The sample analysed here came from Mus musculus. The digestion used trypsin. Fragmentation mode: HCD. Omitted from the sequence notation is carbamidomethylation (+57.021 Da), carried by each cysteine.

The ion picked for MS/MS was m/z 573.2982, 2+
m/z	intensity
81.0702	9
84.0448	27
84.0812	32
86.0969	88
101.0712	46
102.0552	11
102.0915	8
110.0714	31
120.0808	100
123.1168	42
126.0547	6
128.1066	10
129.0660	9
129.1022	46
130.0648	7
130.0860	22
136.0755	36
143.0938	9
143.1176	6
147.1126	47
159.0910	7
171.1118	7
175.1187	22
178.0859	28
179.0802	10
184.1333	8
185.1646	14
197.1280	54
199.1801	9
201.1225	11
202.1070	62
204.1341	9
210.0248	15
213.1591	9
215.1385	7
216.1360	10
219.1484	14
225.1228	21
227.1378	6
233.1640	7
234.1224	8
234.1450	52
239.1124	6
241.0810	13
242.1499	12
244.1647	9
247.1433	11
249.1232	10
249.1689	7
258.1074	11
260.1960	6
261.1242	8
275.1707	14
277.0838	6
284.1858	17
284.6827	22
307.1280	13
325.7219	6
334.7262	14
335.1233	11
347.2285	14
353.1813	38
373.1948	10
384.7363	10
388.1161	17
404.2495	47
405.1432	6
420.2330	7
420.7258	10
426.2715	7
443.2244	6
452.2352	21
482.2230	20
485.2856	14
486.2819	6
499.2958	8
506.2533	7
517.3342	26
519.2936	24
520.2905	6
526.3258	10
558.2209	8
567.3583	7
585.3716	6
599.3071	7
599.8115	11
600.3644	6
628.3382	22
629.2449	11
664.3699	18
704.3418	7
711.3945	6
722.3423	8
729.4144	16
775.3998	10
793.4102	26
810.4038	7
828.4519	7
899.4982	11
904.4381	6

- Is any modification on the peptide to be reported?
  Yes, the following: cyclisation to pyroglutamate on the N-terminus and oxidation on M5.

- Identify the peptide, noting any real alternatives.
  [-17.0265]-QLQEM[+15.9949]LGLSK
Posterior probability: 0.99
Not ruled out: -

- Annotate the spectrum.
  a(1)+ at 84.04, imm(K-NH3) at 84.08, imm(L/I) at 86.10, imm(Q) at 101.07, imm(E) at 102.06, y(1)-H2O+ at 129.10, y(1)-NH3+ at 130.09, y(1)+ at 147.11, a(2)+ at 197.13, y(2)-H2O+ at 216.14, b(2)+ at 225.12, y(2)+ at 234.15, y(3)+ at 347.23, b(3)+ at 353.18, y(4)+ at 404.25, internal QEM[+15.9949] at 405.14, y(8)-H2O++ at 452.24, b(4)+ at 482.22, y(5)+ at 517.33, y(6)+ at 664.37, y(7)-CH4SO+ at 729.41, y(7)-H2O+ at 775.40, y(7)+ at 793.41, y(8)-NH3+ at 904.44

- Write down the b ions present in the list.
  b2, b3 and b4.

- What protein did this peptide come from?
  Protein transport protein Sec23A (Sec23a, Q01405), residues 199 to 208.